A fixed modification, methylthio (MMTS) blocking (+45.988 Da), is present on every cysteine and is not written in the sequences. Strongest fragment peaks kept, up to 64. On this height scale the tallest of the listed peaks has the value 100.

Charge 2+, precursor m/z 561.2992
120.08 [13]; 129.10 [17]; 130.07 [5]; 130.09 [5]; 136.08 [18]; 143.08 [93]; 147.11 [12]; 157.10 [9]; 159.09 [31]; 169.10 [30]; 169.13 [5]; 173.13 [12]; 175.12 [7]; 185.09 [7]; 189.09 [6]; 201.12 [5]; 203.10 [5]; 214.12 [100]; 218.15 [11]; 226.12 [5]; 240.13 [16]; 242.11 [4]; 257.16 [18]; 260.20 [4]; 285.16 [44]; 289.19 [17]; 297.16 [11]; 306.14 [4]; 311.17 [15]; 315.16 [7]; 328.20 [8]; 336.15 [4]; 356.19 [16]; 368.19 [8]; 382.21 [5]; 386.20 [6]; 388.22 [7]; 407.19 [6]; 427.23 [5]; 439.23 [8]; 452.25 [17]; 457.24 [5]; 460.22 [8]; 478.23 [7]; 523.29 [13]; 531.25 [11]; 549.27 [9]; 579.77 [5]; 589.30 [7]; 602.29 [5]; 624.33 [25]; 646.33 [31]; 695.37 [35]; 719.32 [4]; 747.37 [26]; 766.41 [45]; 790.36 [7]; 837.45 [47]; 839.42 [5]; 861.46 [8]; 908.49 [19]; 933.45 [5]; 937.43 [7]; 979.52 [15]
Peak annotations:
147.11 y1 +K
218.15 y2 +A
289.19 y3 +A
452.25 y4 +Y
523.29 y5 +A
624.33 y6 +T
695.37 y7 +A
766.41 y8 +A
837.45 y9 +A
908.49 y10 +A
979.52 y11 +A
143.08 b2 +AA
214.12 b3 +A
285.16 b4 +A
356.19 b5 +A
427.23 b6 +A
129.10 y1-H2O
130.09 y1-NH3
201.12 y2-NH3
257.16 a4
328.20 a5
306.14 int(AYA)
315.16 int(AAAT)
336.15 int(TAY)
407.19 int(ATAY)
136.08 immonium Y
Matches: {"AAAAAAATAYAAK": "confident"}
Modifications: none; Share of listed intensity explained: 62%; Protein match: C2 NT-type domain-containing protein (AXG93_2884s1090, A0A176WNA3); Organism: Marchantia polymorpha; Precursor neutral mass: 1120.584 Da

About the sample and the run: The sample was obtained from Marchantia polymorpha. Proteins were subjected to digestion with trypsin. Which instrument and fragmentation? Orbitrap Exploris 480 and HCD.